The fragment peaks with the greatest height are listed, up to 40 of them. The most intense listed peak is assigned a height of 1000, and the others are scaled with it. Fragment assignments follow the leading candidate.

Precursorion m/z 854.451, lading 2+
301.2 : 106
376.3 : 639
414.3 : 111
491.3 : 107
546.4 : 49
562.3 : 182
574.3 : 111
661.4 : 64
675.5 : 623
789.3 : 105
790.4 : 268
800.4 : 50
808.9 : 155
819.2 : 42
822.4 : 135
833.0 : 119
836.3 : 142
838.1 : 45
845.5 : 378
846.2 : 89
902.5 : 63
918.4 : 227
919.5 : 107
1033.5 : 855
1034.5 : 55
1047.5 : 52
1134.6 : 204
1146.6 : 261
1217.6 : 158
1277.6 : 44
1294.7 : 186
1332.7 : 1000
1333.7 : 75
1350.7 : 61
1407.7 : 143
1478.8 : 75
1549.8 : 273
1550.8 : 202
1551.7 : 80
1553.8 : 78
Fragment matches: 1332.7 (b10); 1033.5 (b7); 376.3 (y1); 675.5 (y4); 845.5 (precursor-H2O++); 790.4 (y5); 1146.6 (b8); 918.4 (b6); 1134.6 (y8); 1294.7 (y9); 562.3 (y3); 1217.6 (b9); 1407.7 (y10); 574.3 (b3); 414.3 (b2); 491.3 (y2); 919.5 (y6); 301.2 (b1); 789.3 (b5); 846.2 (precursor-NH3++); 1333.7 (b10 isotope); 661.4 (b4); 902.5 (y6-NH3); 1034.5 (b7 isotope); 1047.5 (y7); 546.4 (a3); 1277.6 (y9-NH3)
Match: (+229.16)-ALC(+57.02)SQEDIADK(+229.16)
Match confidence: near certain, 99%
Runners-up: none close
Calculated monoisotopic mass: 1706.8915 Da | Share of listed intensity explained: 81% | Termini: one end was not made by the enzyme

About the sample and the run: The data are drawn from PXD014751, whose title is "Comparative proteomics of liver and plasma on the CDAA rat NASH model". The sample comes from Rattus norvegicus. Conditions of this sample: strain: Han Wistar (RjHan:WI); time: 12 weeks on diet; diet: CDAA and CSAA animals mixed in one TMT plex. The digest was prepared with trypsin. Run on Orbitrap Fusion Lumos, fragmented with CID. Expect fragment mass errors of up to 0.5 m/z.